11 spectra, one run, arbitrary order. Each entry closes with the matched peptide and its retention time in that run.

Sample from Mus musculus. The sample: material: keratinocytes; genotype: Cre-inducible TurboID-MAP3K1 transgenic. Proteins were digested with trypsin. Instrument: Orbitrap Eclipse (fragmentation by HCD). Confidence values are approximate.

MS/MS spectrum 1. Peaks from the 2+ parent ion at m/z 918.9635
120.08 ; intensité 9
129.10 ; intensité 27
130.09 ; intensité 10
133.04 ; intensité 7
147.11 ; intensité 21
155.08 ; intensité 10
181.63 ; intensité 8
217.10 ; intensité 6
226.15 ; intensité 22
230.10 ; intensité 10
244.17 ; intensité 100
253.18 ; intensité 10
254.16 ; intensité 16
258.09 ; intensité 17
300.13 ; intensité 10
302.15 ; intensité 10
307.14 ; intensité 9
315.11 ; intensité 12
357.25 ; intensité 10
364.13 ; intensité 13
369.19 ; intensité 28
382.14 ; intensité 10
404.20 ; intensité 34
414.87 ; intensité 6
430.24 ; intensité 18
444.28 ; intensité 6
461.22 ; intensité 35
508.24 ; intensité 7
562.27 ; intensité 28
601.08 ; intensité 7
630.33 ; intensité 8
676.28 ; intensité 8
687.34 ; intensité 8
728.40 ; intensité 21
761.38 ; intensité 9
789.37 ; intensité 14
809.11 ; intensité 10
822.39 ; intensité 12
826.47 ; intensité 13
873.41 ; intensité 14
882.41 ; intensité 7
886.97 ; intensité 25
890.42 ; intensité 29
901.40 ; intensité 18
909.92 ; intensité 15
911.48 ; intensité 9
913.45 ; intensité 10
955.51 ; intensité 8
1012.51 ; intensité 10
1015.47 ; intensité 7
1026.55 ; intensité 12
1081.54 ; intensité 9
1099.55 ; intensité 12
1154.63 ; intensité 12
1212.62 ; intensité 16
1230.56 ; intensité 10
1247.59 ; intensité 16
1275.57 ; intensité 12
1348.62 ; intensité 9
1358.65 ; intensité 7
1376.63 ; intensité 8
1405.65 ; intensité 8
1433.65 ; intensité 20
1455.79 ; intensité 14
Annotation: y_2 at 244.17, y_1-H2O at 129.10, prec-CH4SO++ at 886.97, y_2-H2O at 226.15, y_1 at 147.11, y_14++ at 728.40, internal PGFK at 430.24, y_14 at 1455.79, y_8 at 826.47, b_3-H2O at 364.13, y_10 at 1026.55, internal PGF at 302.15, b_3 at 382.14, y_1-NH3 at 130.09, y_3 at 357.25, imm F at 120.08, y_9 at 955.51, b_13-NH3 at 1376.63, b_8 at 882.41, y_4 at 444.28, b_2-H2O at 217.10
Possible identities:
1. FSM(ox)PGFKAEGPEVSLPK [99%]
Retention time: 39.0 min

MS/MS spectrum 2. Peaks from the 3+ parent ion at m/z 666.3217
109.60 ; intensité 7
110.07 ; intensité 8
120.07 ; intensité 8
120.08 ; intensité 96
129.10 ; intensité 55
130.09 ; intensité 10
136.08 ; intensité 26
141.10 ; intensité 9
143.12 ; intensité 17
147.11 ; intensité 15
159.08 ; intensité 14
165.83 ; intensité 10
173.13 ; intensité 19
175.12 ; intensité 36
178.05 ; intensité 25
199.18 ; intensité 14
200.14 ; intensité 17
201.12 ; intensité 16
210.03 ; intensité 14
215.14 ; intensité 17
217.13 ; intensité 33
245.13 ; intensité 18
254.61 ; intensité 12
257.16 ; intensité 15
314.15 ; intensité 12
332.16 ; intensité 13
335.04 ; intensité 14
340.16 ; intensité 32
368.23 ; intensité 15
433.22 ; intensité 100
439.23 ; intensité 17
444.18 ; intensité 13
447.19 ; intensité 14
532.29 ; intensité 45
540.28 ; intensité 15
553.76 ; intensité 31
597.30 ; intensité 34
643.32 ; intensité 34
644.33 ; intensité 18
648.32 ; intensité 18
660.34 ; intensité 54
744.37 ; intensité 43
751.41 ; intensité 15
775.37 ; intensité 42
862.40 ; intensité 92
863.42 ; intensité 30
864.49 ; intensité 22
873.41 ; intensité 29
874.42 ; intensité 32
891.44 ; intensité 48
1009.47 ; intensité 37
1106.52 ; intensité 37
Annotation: y_4 at 433.22, imm F at 120.08, y_8 at 862.40, y_6 at 660.34, b_8 at 891.44, y_5 at 532.29, b_7 at 744.37, y_7 at 775.37, y_9 at 1009.47, y_10 at 1106.52, y_1 at 175.12, b_6 at 597.30, y_6-NH3 at 643.32, b_8-NH3 at 874.42, internal PNQ at 340.16, y_10++ at 553.76, y_2-NH3 at 245.13, b_5 at 540.28, internal PFSD at 447.19, internal PFS at 332.16, internal PFS-H2O at 314.15
Possible identities:
1. TPNQVGFFPFSDQVGNSR [98%]
Retention time: 49.9 min

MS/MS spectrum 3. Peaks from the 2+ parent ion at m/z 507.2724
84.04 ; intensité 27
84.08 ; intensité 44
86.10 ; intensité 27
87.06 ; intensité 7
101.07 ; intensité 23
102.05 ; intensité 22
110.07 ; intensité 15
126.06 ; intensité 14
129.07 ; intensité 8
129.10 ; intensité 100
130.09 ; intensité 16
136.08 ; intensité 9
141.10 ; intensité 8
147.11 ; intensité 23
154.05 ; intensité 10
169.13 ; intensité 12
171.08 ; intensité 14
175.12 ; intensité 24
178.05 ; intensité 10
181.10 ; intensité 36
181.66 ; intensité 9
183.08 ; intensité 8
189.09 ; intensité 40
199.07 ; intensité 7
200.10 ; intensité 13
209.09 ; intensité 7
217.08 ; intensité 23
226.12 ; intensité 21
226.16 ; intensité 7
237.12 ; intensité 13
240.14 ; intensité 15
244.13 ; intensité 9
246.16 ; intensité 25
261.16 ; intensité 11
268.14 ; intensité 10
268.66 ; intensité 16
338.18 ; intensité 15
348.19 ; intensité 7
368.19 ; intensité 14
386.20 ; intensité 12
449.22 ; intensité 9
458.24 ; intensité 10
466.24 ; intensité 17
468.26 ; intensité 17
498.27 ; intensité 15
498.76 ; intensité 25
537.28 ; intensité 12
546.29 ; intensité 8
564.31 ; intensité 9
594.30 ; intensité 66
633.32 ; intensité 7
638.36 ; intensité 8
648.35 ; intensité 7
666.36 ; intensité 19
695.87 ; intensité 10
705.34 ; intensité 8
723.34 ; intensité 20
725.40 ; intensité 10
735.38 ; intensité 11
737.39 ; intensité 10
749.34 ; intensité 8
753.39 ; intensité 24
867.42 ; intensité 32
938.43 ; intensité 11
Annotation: y_1-H2O at 129.10, imm K-NH3 at 84.08, imm L/I at 86.10, a_1 at 84.04, prec-NH3++ at 498.76, b_7 at 753.39, imm Q at 101.07, y_1 at 147.11, b_4-NH3++ at 226.12, b_6 at 666.36, b_4 at 468.26, y_1-NH3 at 130.09, prec-H2O++ at 498.27, b_7-H2O++ at 368.19, y_2 at 261.16, b_7-H2O at 735.38, a_7 at 725.40, b_2 at 268.14, y_2-NH3 at 244.13, y_5 at 546.29, imm N at 87.06, y_6 at 633.32, y_3 at 348.19, b_6-H2O at 648.35
Possible identities:
1. (pyro)-QRLSPTSNK [99%]
Likely also present: EKQPVAGSEGAQYR [z=3] - y_1 at 175.12, y_2 at 338.18, b_3 at 386.20, y_3 at 466.24, y_4 at 537.28, y_5 at 594.30, y_6 at 723.34, y_9 at 938.43
Retention time: 20.3 min

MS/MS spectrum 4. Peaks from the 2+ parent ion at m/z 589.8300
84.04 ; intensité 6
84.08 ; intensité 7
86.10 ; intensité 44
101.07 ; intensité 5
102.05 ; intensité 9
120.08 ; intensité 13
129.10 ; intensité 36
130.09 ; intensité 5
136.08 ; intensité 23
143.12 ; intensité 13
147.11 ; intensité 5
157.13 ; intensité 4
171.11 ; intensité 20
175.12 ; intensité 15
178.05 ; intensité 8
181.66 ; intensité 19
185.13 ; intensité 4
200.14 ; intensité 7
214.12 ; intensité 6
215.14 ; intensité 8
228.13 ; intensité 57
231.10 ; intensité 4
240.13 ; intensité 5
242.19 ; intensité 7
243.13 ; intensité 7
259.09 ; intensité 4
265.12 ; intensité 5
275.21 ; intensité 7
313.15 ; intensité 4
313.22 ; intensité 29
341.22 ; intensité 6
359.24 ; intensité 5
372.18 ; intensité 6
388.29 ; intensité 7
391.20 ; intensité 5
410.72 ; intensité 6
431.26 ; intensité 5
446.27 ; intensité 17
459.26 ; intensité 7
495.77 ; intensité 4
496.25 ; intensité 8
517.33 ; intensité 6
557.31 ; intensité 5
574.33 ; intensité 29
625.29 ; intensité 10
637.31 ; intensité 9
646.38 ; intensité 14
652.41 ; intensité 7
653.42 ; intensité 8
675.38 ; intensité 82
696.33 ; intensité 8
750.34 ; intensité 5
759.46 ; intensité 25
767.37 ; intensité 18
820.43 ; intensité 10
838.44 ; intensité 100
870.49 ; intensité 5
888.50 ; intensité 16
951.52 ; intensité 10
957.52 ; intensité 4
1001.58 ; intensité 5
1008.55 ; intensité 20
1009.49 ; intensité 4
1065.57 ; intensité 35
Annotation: y_7 at 838.44, y_6 at 675.38, b_3 at 228.13, imm L/I at 86.10, y_10 at 1065.57, a_4 at 313.22, y_5 at 574.33, imm Y at 136.08, y_9 at 1008.55, b_2 at 171.11, y_4 at 446.27, y_1 at 175.12, a_2 at 143.12, b_8 at 820.43, y_8 at 951.52, a_3 at 200.14, imm Q-NH3 at 84.04, y_7-H2O++ at 410.72, b_4 at 341.22, y_3 at 359.24, y_5-NH3 at 557.31, internal YT at 265.12, imm Q at 101.07, internal GGLY at 391.20, internal LA at 185.13, y_9-H2O++ at 495.77, internal LA-CO at 157.13
Possible identities:
1. LGGLYTQSLAR [99%]
Retention time: 35.7 min

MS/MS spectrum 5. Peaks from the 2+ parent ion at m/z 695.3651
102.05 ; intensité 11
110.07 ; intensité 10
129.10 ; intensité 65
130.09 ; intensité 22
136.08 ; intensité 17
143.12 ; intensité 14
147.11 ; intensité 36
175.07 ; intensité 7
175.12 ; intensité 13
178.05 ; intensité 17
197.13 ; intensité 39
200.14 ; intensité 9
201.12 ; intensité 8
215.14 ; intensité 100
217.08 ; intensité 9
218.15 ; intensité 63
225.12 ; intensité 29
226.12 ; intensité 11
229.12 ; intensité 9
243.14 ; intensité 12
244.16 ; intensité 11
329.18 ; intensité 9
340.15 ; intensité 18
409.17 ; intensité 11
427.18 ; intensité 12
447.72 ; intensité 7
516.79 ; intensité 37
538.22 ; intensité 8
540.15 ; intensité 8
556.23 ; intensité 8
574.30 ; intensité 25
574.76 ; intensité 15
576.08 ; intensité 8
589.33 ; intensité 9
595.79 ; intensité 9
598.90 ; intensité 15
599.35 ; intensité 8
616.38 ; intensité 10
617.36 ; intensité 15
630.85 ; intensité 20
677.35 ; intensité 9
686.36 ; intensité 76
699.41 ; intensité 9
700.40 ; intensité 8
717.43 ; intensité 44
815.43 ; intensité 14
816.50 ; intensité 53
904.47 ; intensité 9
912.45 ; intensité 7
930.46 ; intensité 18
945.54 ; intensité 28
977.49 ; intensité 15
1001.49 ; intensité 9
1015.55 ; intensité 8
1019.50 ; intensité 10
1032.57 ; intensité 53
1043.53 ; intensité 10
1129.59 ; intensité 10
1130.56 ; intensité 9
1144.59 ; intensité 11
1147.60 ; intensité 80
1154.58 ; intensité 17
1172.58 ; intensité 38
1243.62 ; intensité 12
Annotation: a_2 at 215.14, y_10 at 1147.60, prec-H2O++ at 686.36, y_1-H2O at 129.10, y_2 at 218.15, y_7 at 816.50, y_9 at 1032.57, y_6 at 717.43, b_10 at 1172.58, y_9++ at 516.79, y_1 at 147.11, b_2-H2O at 225.12, y_8 at 945.54, y_10++ at 574.30, y_1-NH3 at 130.09, y_11++ at 630.85, b_3-H2O at 340.15, b_8 at 930.46, b_10-H2O at 1154.58, b_4-H2O at 427.18, b_11 at 1243.62, b_2 at 243.14, a_1 at 102.05, a_10 at 1144.59, y_10-H2O at 1129.59, y_5 at 616.38, b_9 at 1043.53, y_10-NH3 at 1130.56, y_2-H2O at 200.14, internal LD at 229.12, y_3-H2O at 329.18, internal SE at 217.08, y_6-H2O at 699.41, b_5-H2O at 556.23, y_9-NH3 at 1015.55, y_6-NH3 at 700.40, y_2-NH3 at 201.12, y_5-NH3 at 599.35, b_8-H2O at 912.45
Possible identities:
1. ELDSEVTRLEAK [99%]
Retention time: 31.7 min

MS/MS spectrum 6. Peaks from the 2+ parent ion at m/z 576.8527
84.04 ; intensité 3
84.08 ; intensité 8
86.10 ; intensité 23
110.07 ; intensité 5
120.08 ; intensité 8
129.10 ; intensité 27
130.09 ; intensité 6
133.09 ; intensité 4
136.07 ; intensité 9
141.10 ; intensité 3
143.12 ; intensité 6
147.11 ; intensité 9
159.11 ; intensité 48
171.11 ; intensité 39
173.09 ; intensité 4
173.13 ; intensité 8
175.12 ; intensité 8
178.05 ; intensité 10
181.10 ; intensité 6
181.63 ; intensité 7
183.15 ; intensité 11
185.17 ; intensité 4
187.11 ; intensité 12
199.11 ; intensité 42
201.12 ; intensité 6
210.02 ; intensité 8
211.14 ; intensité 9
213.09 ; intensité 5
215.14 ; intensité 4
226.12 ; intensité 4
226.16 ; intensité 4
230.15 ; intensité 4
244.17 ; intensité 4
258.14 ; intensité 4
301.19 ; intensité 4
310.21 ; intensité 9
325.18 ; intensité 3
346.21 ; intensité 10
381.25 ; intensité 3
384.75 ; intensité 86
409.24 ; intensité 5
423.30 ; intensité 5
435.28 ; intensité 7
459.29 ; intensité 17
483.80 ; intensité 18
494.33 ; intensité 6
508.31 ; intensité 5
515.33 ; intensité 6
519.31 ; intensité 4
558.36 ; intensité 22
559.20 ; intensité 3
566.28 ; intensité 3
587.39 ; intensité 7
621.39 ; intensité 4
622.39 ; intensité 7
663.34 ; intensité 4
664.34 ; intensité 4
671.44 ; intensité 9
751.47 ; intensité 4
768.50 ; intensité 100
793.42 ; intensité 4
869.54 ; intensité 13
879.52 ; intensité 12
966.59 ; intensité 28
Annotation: y_7 at 768.50, y_7++ at 384.75, a_2 at 159.11, internal PT at 199.11, internal PT-CO at 171.11, y_9 at 966.59, y_1-H2O at 129.10, imm L/I at 86.10, y_5 at 558.36, y_9++ at 483.80, y_4 at 459.29, y_8 at 869.54, b_2 at 187.11, internal PL-CO at 183.15, y_3 at 346.21, y_1 at 147.11, internal PL at 211.14, internal PLV at 310.21, y_6 at 671.44, imm K-NH3 at 84.08, y_8++ at 435.28, internal PLVIAQ at 622.39, internal PLVIA at 494.33, y_1-NH3 at 130.09, internal PT-H2O at 181.10, internal PTPLV at 508.31, internal PTPL at 409.24, internal PLVI at 423.30, internal PTPLVI at 621.39, y_2-NH3 at 258.14, y_7-NH3 at 751.47, imm Q-NH3 at 84.04
Possible identities:
1. SVPTPLVIAQK [99%]
Retention time: 37.4 min

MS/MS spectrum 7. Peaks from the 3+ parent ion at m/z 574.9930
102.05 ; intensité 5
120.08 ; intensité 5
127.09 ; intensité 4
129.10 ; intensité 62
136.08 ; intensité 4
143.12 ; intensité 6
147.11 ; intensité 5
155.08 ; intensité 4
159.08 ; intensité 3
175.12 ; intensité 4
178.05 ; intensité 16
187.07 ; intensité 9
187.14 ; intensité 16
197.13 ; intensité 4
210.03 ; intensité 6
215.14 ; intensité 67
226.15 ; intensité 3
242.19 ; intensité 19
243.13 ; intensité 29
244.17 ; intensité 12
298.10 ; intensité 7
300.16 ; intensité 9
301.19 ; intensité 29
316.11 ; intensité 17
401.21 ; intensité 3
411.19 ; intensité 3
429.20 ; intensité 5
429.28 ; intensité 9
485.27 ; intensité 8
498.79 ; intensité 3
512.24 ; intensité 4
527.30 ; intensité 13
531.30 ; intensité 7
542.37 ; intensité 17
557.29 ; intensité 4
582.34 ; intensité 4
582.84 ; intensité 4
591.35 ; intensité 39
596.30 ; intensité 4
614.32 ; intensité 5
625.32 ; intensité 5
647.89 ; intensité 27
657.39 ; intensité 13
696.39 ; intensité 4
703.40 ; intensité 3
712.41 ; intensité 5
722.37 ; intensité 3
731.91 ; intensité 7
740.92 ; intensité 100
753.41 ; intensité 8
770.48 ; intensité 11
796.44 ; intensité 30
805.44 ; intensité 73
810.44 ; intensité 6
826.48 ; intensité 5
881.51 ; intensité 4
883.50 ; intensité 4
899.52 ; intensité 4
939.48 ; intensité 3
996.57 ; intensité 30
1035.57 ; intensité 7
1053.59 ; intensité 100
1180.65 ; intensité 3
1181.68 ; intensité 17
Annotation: y_14++ at 740.92, y_10 at 1053.59, y_15++ at 805.44, a_2 at 215.14, y_1-H2O at 129.10, y_11++ at 591.35, y_15-H2O++ at 796.44, y_9 at 996.57, b_2 at 243.13, y_3 at 301.19, y_12++ at 647.89, internal LK at 242.19, internal EGE at 316.11, y_5 at 542.37, y_10++ at 527.30, y_6 at 657.39, y_2 at 244.17, y_7 at 770.48, internal EG at 187.07, y_4 at 429.28, b_3 at 300.16, internal EGE-H2O at 298.10, y_14-H2O++ at 731.91, y_1 at 147.11, b_4 at 429.20, imm E at 102.05, y_13++ at 712.41, y_8 at 899.52, y_11-NH3++ at 582.84, y_8-H2O at 881.51, internal PELDLK at 696.39, internal GP-CO at 127.09, internal GP at 155.08, y_11-H2O++ at 582.34, y_9++ at 498.79, a_4 at 401.21, internal EG-CO at 159.08, y_2-H2O at 226.15, y_13-H2O++ at 703.40, b_4-H2O at 411.19
Possible identities:
1. IEGELKGPELDLKGPK [99%]
Retention time: 34.3 min

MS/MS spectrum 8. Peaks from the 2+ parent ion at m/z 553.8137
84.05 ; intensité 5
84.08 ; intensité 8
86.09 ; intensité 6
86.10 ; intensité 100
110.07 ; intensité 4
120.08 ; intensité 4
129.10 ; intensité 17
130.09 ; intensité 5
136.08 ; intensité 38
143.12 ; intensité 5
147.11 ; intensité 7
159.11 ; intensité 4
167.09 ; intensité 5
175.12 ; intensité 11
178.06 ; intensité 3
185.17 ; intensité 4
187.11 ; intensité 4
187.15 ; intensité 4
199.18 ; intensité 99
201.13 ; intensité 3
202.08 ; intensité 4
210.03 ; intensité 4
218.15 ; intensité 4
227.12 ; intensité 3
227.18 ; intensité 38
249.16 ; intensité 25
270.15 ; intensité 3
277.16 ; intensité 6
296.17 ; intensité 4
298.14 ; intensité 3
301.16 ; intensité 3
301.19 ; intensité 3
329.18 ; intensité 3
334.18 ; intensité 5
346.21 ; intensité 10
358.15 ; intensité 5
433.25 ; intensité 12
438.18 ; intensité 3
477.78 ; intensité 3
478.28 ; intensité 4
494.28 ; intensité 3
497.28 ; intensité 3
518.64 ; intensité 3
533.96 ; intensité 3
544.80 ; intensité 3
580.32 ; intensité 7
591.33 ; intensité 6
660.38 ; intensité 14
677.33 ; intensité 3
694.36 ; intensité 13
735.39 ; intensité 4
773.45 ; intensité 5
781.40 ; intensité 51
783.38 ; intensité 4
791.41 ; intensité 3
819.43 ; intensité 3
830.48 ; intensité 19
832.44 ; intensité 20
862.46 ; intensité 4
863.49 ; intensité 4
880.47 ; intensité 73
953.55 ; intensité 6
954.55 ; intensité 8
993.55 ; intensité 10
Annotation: imm L/I at 86.10, a_2 at 199.18, y_8 at 880.47, y_7 at 781.40, b_2 at 227.18, y_1-H2O at 129.10, y_6 at 694.36, y_4 at 433.25, y_3 at 346.21, y_9 at 993.55, imm K-NH3 at 84.08, y_5 at 580.32, y_1 at 147.11, y_1-NH3 at 130.09, imm Q-NH3 at 84.05, imm F at 120.08, internal VS at 187.11, internal VS-CO at 159.11, y_8-H2O at 862.46, y_2 at 218.15, internal SN at 202.08, internal VSN at 301.16, y_2-NH3 at 201.13, y_9++ at 497.28, y_3-NH3 at 329.18, y_6-NH3 at 677.33
Possible identities:
1. LIVSNFSQAK [99%]
Retention time: 33.1 min

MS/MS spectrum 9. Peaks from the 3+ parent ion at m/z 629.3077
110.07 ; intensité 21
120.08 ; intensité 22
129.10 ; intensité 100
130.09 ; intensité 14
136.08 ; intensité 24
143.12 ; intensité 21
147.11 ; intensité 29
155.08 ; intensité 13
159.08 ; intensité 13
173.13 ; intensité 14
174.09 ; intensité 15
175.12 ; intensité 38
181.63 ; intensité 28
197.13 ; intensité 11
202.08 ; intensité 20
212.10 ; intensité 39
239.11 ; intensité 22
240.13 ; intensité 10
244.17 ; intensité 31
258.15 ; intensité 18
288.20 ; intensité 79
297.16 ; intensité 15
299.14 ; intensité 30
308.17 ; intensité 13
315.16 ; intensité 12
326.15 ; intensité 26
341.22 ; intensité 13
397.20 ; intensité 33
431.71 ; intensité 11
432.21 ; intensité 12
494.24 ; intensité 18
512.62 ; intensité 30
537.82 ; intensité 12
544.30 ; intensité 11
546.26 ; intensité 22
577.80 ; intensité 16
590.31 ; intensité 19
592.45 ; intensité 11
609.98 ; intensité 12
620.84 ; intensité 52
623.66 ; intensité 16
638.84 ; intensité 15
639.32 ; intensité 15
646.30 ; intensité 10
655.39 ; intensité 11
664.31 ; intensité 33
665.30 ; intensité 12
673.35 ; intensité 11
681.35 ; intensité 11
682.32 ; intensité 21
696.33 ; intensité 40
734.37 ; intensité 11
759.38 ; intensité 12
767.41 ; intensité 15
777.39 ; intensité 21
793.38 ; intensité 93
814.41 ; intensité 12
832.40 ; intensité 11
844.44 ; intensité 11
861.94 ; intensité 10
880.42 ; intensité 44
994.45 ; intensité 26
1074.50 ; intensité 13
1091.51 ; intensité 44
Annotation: y_7 at 793.38, y_10 at 1091.51, y_8 at 880.42, y_6 at 696.33, b_4++ at 212.10, y_1 at 175.12, y_7++ at 397.20, b_7-H2O at 664.31, internal PNS at 299.14, y_9 at 994.45, b_3 at 326.15, imm F at 120.08, y_10++ at 546.26, b_2 at 239.11, b_7 at 682.32, imm H at 110.07, b_8-H2O at 777.39, internal NS at 202.08, b_5 at 494.24, internal NS-CO at 174.09, y_5 at 639.32, internal AS at 159.08, y_10-NH3 at 1074.50, internal PG at 155.08, y_8-H2O++ at 431.71
Possible identities:
1. THSPASTLPNSPGSTFER [99%]
Retention time: 30.7 min

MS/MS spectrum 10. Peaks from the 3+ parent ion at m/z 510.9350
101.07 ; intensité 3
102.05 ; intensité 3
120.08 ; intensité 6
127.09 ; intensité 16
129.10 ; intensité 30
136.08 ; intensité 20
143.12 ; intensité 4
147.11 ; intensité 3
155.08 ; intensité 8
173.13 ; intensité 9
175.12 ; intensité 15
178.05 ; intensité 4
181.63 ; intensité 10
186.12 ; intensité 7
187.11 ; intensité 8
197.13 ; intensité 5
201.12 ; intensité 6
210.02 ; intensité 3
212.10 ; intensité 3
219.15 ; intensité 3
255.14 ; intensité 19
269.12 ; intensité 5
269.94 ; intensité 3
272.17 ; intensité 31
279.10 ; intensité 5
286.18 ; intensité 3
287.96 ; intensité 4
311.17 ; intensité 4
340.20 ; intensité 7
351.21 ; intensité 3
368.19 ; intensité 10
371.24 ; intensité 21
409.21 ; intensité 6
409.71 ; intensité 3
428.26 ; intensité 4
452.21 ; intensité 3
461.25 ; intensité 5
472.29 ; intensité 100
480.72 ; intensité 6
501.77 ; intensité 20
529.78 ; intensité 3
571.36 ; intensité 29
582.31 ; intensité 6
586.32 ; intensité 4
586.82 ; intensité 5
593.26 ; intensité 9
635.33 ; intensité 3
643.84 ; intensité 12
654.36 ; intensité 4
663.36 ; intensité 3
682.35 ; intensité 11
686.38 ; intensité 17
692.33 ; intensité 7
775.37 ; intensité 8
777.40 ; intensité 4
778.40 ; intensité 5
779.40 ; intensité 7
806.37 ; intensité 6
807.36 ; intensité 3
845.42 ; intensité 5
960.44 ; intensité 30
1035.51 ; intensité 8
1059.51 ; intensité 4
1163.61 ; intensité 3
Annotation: y_4 at 472.29, y_2 at 272.17, b_9 at 960.44, y_5 at 571.36, y_3 at 371.24, imm Y at 136.08, y_2-NH3 at 255.14, y_6 at 686.38, a_2 at 127.09, y_1 at 175.12, b_7 at 682.35, b_4 at 368.19, internal VT-CO at 173.13, b_2 at 155.08, y_9 at 1035.51, a_4 at 340.20, y_3++ at 186.12, y_10++ at 582.31, b_9++ at 480.72, internal VT at 201.12, b_8 at 845.42, b_3 at 269.12, internal YD at 279.10, internal VP at 197.13, internal PNV at 311.17, b_10 at 1059.51, a_7 at 654.36, imm E at 102.05, y_5++ at 286.18, internal PN at 212.10, y_10 at 1163.61
Possible identities:
1. GPNVKGEYDVTVPR [99%]
Retention time: 30.0 min

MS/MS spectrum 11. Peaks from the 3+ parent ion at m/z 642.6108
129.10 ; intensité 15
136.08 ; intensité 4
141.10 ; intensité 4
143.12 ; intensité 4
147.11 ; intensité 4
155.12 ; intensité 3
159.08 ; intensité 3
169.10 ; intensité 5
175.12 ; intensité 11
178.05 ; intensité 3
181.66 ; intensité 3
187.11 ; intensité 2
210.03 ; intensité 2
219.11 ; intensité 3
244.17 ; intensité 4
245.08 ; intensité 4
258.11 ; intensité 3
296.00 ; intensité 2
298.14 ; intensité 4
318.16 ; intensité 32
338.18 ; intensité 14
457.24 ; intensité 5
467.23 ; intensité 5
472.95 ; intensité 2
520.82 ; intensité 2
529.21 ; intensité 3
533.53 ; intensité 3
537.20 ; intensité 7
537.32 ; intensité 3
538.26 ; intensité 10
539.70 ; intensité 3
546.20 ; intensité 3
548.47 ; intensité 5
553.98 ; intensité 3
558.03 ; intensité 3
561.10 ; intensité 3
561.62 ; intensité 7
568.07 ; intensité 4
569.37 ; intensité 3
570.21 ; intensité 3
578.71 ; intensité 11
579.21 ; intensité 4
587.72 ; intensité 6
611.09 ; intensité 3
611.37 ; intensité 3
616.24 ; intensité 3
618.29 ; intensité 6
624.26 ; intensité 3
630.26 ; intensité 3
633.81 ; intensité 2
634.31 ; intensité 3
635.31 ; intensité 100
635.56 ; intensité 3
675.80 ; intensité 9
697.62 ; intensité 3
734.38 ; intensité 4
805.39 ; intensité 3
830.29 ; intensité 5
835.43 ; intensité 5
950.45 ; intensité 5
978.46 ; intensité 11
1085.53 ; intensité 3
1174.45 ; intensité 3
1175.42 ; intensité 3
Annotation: y_5 at 635.31, y_5++ at 318.16, y_2 at 338.18, y_1 at 175.12, y_4 at 538.26, b_9-H2O++ at 537.20, b_10-H2O++ at 587.72, y_5-NH3 at 618.29, y_7 at 835.43, b_7-NH3 at 830.29, y_3 at 467.23, internal PA at 169.10, internal ED at 245.08, internal PAE at 298.14, imm Y at 136.08, y_6 at 734.38, internal PA-CO at 141.10, b_9++ at 546.20, b_4-NH3 at 529.21, b_2 at 258.11, b_10-NH3 at 1175.42
Possible identities:
1. QEKC(cam)GEDEDTVPAEYR [99%]
Retention time: 24.5 min